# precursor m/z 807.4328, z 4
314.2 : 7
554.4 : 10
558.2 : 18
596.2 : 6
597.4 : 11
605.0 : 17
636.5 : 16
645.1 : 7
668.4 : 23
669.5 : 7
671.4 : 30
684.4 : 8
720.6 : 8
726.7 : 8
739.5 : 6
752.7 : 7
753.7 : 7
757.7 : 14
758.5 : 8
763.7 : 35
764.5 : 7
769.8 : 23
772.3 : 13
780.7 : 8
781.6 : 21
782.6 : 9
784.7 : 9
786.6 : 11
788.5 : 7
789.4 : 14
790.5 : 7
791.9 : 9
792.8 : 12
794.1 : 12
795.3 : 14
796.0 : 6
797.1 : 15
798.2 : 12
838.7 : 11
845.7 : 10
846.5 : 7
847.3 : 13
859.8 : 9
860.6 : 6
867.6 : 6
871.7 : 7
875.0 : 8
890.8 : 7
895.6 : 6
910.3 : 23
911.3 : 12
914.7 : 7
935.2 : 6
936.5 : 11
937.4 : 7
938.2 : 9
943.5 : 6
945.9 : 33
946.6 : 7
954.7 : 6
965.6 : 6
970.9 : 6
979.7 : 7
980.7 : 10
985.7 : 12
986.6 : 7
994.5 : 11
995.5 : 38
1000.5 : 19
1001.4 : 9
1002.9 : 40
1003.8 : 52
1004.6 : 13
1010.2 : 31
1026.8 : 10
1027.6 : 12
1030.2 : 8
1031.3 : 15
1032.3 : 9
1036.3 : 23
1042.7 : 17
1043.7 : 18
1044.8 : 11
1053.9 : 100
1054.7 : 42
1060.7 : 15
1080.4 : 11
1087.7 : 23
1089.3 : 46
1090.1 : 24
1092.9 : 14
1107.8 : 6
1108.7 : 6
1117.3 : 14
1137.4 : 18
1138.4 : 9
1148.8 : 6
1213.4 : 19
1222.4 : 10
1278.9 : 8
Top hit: VKLEPGQEIITPEQIMTYLGDSILENAPK - probable, 90%
Calculated monoisotopic mass: 3225.6843 Da | Share of listed intensity explained: 19% | Bond coverage: 11 of 28
Assigned peaks: {"554.4": "b10^2+", "558.2": "y5", "605.0": "b11^2+", "671.4": "y6", "784.7": "y7", "838.7": "b15^2+", "871.7": "y8", "954.7": "b17^2+", "994.5": "b9", "1010.2": "y18^2+", "1036.3": "b18^2+", "1043.7": "y10", "1044.8": "y10 13C", "1060.7": "y19^2+", "1092.9": "b19^2+", "1107.8": "b10", "1117.3": "y20^2+", "1222.4": "b22^2+", "1278.9": "b23^2+"}

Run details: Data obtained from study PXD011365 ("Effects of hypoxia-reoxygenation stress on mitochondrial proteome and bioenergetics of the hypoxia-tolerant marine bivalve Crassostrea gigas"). Sample organism: Magallana gigas. Recorded for this sample: material: gill mitochondria; extract: phosphoprotein-enriched mitochondrial proteins. The protease used was trypsin. Fragment masses are of low resolution, good to about 0.5 m/z.